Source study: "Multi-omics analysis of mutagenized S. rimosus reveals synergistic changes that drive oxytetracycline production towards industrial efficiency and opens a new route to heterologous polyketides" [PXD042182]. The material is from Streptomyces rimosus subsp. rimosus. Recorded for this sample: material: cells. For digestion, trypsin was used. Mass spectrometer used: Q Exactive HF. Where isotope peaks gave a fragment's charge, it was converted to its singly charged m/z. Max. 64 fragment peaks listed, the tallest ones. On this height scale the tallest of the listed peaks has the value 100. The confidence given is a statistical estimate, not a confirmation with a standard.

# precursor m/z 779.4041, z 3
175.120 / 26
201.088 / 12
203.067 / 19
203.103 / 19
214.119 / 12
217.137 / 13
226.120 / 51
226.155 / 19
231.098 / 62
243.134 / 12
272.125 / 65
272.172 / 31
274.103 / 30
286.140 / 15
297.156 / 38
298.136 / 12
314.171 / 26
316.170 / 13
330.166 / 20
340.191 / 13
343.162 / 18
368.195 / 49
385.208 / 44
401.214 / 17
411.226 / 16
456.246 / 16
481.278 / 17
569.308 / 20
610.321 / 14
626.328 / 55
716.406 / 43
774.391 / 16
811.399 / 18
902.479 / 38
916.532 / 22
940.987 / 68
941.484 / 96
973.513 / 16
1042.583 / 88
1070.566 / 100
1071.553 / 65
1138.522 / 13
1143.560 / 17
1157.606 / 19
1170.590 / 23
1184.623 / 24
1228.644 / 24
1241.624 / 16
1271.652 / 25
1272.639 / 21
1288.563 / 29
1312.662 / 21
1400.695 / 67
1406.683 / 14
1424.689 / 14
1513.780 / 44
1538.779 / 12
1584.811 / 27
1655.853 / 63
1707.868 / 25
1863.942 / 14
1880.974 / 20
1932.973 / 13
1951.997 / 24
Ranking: unknown
Neutral mass: 2335.190 Da